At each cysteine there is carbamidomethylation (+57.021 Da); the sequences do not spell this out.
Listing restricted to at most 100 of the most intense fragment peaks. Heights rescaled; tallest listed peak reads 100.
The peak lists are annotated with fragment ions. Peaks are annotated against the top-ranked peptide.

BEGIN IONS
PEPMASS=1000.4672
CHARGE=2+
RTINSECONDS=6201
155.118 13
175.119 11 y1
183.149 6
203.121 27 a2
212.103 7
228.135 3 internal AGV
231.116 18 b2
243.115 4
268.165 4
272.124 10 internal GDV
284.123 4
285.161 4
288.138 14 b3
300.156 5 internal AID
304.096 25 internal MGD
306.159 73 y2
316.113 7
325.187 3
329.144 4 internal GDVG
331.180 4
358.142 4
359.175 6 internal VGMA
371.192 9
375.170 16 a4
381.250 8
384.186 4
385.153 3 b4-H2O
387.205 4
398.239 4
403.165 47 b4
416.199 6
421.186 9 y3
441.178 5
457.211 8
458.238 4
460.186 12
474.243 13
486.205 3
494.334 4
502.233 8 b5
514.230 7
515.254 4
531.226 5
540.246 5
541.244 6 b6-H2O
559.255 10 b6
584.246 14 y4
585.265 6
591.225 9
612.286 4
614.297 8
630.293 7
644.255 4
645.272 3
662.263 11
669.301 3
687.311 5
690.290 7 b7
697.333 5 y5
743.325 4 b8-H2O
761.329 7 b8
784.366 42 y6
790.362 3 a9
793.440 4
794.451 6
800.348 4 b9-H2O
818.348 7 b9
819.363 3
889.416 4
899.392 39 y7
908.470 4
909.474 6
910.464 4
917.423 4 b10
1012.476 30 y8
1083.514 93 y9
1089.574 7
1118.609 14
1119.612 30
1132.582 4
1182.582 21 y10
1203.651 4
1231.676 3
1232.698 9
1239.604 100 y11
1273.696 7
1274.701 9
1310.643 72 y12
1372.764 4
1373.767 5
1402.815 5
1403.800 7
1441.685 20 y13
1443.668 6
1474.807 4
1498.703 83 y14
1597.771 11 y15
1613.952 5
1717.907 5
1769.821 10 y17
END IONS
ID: VMGDVGMAGVAIDSIYDMR - almost certain, 99%
Modifications: none
Chemical formula: C84H138N22O28S3
Calculated monoisotopic mass: 1998.9213 Da
Explained intensity: 70%
Bonds covered: 17 of 18
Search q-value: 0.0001
Precursor neutral mass: 1998.920 Da

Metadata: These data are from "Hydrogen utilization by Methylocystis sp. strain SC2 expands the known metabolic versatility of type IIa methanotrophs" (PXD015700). This sample is of Methylocystis hydrogenophila origin. Sample details: strain: SC2; material: cells. The protease used was trypsin. Instrument for these spectra: Q Exactive.